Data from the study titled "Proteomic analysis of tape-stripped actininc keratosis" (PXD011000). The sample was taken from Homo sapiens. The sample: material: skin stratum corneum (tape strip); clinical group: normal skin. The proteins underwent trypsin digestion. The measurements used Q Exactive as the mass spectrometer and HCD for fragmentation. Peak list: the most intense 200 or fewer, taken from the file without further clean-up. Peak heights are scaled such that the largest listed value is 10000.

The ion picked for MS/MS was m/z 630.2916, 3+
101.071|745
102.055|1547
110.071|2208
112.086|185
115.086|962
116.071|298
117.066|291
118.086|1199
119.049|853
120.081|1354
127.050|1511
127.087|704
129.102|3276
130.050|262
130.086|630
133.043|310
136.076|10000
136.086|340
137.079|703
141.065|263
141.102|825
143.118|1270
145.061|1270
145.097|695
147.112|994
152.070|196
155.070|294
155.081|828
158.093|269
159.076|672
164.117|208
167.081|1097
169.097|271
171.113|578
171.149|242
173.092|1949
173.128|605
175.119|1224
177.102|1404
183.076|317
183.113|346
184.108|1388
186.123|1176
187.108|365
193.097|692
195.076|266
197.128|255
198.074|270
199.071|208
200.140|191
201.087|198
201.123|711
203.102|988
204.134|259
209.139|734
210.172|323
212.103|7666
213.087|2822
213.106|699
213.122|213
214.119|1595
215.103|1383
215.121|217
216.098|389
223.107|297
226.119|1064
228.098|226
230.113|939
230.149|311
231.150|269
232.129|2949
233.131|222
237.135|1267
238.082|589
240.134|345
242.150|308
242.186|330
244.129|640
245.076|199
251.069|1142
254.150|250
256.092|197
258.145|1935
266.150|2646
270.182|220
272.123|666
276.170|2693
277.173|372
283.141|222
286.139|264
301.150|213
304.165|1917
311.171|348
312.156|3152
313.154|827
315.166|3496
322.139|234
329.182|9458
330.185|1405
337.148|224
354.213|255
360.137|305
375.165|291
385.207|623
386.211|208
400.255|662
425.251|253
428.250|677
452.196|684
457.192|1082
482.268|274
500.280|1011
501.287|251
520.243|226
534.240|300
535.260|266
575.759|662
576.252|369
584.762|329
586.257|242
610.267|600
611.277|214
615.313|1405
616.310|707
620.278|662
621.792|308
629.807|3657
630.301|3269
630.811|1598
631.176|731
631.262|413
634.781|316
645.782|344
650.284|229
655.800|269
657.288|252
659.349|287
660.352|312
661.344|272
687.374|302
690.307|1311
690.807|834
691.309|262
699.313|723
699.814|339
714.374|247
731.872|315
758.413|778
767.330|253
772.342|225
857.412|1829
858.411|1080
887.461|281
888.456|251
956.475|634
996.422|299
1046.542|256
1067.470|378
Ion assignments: 118.086 = y1+ | 232.129 = y2+ | 329.182 = y3+ | 244.129 = b2+ | 996.422 = b8+ | 1067.470 = b9+ | 534.240 = b9++ | 584.762 = b10++ | 620.278 = b11++ | 655.800 = b12++ | 699.313 = b13++ | 214.119 = y2-H2O+ | 215.103 = y2-NH3+ | 311.171 = y3-H2O+ | 312.156 = y3-NH3+ | 226.119 = b2-H2O+ | 228.098 = b4-NH3++ | 575.759 = b10-H2O++ | 576.252 = b10-NH3++ | 690.307 = b13-H2O++ | 212.103 = int(AAS-H2O) | 230.113 = int(AAS) | 242.150 = int(GIA) | 315.166 = int(ATAA) | 322.139 = int(ASY) | 375.165 = int(YPN) | 110.071 = imm. H | 133.043 = imm. C(cam) | 136.076 = imm. Y | 137.079 = imm. Y M+1 | 213.106 = int(AAS-H2O) M+1 | 215.121 = y2-H2O+ M+1 | 233.131 = y2+ M+1 | 330.185 = y3+ M+1 | 690.807 = b13-H2O++ M+1 | 691.309 = b13-H2O++ M+2 | 699.814 = b13++ M+1
Candidate sequences: {"DKNNH[Carbamidomethyl]C[Carbamidomethyl]GIATAASYPNV": 0.55, "none of these": 0.45}